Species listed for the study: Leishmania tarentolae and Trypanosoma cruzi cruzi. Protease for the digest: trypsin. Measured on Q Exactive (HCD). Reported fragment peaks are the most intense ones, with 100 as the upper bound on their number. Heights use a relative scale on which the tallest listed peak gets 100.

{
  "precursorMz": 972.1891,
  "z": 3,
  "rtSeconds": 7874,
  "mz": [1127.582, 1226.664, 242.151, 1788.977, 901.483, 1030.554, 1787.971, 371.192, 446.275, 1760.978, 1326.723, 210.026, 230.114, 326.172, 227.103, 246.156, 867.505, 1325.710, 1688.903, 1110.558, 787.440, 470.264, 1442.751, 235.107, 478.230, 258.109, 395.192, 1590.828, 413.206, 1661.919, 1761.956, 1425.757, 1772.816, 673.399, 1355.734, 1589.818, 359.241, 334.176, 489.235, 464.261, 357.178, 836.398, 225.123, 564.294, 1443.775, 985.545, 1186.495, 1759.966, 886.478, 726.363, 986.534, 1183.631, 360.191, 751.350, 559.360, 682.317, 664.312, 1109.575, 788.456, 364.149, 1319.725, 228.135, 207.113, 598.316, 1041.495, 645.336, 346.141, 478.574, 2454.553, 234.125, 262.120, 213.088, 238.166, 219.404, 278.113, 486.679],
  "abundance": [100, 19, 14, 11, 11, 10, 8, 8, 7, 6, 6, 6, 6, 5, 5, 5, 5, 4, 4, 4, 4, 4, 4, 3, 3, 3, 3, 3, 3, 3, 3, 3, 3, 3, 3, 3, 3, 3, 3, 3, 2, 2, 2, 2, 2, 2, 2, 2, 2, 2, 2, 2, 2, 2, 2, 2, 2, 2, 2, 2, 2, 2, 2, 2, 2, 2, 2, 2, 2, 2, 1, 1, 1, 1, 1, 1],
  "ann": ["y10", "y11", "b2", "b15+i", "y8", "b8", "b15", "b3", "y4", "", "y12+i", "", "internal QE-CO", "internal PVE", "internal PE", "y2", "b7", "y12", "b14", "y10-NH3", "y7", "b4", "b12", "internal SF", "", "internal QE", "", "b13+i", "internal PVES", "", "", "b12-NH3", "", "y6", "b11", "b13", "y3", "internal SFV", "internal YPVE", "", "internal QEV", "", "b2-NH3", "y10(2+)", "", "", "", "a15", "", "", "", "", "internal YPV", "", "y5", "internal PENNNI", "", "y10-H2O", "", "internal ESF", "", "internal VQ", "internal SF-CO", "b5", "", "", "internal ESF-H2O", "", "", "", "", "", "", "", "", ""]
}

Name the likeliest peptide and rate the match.
- IQEVQLRYPVESFVVPENNNISLAR 99%

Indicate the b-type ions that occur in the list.
b2, b3, b4, b5, b7, b8, b11, b12, b13, b14 and b15.

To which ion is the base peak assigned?
m/z 1127.582 is due to y10, that is, the last 10 residues (PENNNISLAR), charge 1+.